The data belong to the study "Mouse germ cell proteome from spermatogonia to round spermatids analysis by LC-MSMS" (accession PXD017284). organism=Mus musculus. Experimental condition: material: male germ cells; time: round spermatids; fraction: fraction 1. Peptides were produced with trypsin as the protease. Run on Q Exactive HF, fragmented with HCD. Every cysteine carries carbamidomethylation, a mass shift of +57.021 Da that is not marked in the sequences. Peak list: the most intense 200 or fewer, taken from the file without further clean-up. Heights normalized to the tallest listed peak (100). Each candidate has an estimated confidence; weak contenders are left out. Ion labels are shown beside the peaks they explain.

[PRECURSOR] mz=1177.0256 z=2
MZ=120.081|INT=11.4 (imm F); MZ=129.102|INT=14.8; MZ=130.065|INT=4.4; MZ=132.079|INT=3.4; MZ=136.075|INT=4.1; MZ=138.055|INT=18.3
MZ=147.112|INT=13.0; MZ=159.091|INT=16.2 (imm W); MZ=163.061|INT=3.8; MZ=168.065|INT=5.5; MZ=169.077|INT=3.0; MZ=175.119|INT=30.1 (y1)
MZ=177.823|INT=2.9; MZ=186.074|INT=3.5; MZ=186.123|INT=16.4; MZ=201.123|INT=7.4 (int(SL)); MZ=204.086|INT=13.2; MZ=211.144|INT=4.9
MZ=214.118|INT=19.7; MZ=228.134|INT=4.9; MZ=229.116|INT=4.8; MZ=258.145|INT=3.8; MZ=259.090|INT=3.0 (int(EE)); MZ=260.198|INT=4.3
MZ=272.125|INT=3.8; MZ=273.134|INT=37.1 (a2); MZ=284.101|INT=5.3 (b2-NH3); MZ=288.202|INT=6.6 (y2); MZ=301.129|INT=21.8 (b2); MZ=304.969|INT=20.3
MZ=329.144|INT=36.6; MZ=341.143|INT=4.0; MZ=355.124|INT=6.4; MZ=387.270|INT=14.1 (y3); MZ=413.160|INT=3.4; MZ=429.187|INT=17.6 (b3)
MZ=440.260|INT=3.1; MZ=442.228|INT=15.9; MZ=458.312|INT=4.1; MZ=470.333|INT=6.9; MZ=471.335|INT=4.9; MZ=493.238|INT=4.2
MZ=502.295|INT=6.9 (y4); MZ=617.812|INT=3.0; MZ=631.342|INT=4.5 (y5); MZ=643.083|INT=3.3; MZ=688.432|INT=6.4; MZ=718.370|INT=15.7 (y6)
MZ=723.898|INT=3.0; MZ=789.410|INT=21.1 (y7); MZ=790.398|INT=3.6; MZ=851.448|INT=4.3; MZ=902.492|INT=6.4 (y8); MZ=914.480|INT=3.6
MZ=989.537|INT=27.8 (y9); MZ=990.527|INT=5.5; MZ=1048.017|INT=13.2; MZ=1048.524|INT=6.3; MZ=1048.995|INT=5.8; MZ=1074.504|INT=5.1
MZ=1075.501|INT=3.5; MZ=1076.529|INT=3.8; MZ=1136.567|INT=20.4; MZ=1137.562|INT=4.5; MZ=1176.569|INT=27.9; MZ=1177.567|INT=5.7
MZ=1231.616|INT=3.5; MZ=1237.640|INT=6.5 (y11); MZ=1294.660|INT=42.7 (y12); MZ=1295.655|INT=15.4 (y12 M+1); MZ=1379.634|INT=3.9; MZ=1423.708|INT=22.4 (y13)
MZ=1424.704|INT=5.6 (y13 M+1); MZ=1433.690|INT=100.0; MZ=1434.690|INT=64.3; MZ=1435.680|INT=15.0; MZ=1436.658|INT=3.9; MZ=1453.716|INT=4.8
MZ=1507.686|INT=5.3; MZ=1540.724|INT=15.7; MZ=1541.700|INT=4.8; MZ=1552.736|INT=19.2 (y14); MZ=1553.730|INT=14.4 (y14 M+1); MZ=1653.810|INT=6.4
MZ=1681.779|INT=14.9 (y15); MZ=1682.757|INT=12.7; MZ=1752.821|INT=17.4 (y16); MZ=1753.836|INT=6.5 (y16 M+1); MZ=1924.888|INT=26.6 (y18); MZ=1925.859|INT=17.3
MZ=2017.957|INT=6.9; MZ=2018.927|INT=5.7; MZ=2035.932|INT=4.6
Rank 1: NWQGDAEEEGTFSLASEDVLR
Confidence: 99%
Mods: none | Formula: C100H149N27O39 | Precursor mass error: -5.9 ppm | Matched intensity: 40% | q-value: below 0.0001 | From protein: Nuclear pore complex protein Nup50 (Nup50l, Q3V2K7) | Protein positions: 14-34 | Neutral mass: 2352.037 Da | Order not fixed by the main ion series: N1-W2, G4-D5, T11-F12